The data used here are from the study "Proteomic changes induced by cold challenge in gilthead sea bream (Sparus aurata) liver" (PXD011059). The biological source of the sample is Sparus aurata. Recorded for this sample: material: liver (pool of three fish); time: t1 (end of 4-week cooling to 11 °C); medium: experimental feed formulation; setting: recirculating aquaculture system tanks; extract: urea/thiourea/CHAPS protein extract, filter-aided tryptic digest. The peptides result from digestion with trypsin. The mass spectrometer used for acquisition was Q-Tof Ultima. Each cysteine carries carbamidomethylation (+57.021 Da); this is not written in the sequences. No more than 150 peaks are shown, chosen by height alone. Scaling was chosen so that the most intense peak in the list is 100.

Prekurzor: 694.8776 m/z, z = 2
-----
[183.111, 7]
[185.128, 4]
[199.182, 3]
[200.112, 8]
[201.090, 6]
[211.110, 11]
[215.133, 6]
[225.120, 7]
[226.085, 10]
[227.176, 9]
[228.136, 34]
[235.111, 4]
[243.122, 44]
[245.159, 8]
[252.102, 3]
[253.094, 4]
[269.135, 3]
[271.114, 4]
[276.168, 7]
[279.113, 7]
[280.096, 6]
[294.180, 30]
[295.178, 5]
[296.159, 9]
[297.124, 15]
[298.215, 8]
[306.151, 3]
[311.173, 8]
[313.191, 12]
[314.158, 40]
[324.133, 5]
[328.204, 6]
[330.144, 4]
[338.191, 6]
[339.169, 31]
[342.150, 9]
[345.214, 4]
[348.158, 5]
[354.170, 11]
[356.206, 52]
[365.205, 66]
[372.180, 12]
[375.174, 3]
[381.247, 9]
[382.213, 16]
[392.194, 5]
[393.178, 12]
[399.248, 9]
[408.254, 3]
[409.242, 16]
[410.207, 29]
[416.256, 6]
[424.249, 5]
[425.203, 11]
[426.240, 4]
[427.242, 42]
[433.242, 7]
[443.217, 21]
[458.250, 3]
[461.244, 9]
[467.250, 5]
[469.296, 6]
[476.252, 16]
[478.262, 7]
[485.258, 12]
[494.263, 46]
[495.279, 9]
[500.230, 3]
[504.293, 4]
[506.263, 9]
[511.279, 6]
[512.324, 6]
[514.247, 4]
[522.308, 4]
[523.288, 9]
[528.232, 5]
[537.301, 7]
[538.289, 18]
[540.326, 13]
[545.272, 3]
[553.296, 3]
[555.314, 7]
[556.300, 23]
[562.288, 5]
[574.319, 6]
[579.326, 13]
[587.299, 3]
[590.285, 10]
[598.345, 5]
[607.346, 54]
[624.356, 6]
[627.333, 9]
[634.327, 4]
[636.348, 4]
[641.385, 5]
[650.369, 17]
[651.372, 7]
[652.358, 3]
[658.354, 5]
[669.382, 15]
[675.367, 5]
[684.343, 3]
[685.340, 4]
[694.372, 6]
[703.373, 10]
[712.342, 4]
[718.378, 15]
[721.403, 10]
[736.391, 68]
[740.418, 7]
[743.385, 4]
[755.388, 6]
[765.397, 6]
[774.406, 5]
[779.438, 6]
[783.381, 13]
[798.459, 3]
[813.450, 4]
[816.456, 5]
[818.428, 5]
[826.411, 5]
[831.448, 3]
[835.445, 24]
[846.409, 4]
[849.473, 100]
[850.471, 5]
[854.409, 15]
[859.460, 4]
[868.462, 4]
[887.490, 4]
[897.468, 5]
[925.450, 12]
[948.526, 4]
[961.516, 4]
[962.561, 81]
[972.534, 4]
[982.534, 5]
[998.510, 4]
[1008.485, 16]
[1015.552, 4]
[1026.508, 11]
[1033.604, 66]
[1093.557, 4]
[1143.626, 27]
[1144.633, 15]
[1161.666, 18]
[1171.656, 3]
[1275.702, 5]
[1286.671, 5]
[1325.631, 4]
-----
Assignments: y(2) +FK at 294.18, y(4) +EA at 494.26, y(5) +I at 607.35, y(6) +E at 736.39, y(7) +L at 849.47, y(8) +L at 962.56, y(9) +A at 1033.60, y(10) +Q at 1161.67, y(11) +N at 1275.70, b(2) +LN at 228.14, b(5) +QAL at 540.33, y(4)-H2O at 476.25, y(6)-H2O at 718.38, y(10)-H2O at 1143.63, b(2)-NH3 at 211.11, b(3)-NH3 at 339.17, b(4)-NH3 at 410.21, b(5)-H2O at 522.31, b(5)-NH3 at 523.29, a(3) at 328.20, a(5) at 512.32, internal AL at 185.13, internal LL-CO at 199.18, internal LL at 227.18, internal ALL at 298.22, internal QAL at 313.19, internal EAF-H2O at 330.14, internal EAF at 348.16, internal EIE-H2O at 354.17, internal EIE at 372.18, internal EIEA at 443.22, internal IEAF at 461.24, y(7) isotope at 850.47, y(10)-H2O isotope at 1144.63
Hits:
#1 LNQALLEIEAFK: very strong
Modifications: none | Theoretical neutral mass: 1387.7711 Da | Backbone bonds with an ion: 9 of 11 | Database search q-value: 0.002 | Organism: Sparus aurata | Measured neutral mass: 1387.741 Da | Residues whose order the peaks leave open: E9-A10, F11-K12